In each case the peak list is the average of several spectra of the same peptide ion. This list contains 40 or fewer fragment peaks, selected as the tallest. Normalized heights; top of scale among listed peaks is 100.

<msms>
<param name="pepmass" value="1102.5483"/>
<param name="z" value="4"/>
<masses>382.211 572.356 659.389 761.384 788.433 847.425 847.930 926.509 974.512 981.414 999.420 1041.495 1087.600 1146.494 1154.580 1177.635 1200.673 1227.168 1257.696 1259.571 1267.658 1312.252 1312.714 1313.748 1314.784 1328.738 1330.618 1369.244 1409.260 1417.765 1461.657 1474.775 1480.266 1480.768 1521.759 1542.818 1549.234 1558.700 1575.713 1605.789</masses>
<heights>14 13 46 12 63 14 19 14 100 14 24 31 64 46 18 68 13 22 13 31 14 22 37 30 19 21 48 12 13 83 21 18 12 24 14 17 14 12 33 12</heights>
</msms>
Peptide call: E(-18.01)FGINHDADFLAM(+15.99)NPNGLVPLLRDDESDLILWESNAIVR
Confidence: 90%
Could also be: n/a
Modifications: cyclisation to pyroglutamate on E1 and oxidation on M13
Calculated monoisotopic mass: 4406.1641 Da
Source protein: Glutathione S-transferase GstB (gstB, P0ACA7)
Residues: 35-73
Species: Escherichia coli
Assignments: 572.356: y5; 659.389: y6; 788.433: y7; 974.512: y8; 1087.600: y9; 1200.673: y10; 1177.635: y20(2+); 1227.168: y21(2+); 1369.244: y24(2+); 1417.765: y25(2+); 1474.775: y26(2+); 981.414: b9; 1409.260: y25-NH3(2+); 382.211: int PNGL

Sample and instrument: Sample organism: Escherichia coli. The fragmentation method was HCD.